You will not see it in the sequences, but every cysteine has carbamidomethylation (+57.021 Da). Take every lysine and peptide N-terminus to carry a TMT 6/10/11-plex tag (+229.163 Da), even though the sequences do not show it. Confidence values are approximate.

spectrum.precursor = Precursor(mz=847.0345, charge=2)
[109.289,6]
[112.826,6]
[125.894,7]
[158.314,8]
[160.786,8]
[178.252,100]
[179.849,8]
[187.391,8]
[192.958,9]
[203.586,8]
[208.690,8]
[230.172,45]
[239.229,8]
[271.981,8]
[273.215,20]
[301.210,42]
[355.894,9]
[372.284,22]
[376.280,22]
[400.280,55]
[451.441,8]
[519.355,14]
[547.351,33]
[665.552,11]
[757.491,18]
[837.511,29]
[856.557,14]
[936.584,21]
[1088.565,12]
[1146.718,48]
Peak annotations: 376.280 -> y1 +K | 837.511 -> y5 | 936.584 -> y6 +V | 1146.718 -> y8 +PL | 301.210 -> b1 +A | 400.280 -> b2 +V | 547.351 -> b3 +F | 757.491 -> b5 +PL | 856.557 -> b6 +V | 273.215 -> a1 | 372.284 -> a2 | 519.355 -> a3 | 230.172 -> cleaved tag
Call: AVFPLVGQYLK
Conf.: secure
Also possible: none
Modified residues: only the fixed ones | Chemical formula: C77[13C]8H135N15[15N]2O18 | Theoretical neutral mass: 1692.0380 Da | Error: +9.7 ppm | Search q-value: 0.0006 | Protein's organism: Desulfitobacterium hafniense | Observed mass: 1692.054 Da | Stretches of unproven order: P4-L5, G7-L10

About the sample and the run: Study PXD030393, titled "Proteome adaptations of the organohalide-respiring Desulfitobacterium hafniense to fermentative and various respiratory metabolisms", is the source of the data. The sample was taken from Desulfitobacterium hafniense DCB-2. Enzymatic digestion was performed using trypsin. MS instrument: Orbitrap Fusion Lumos | fragmentation: HCD.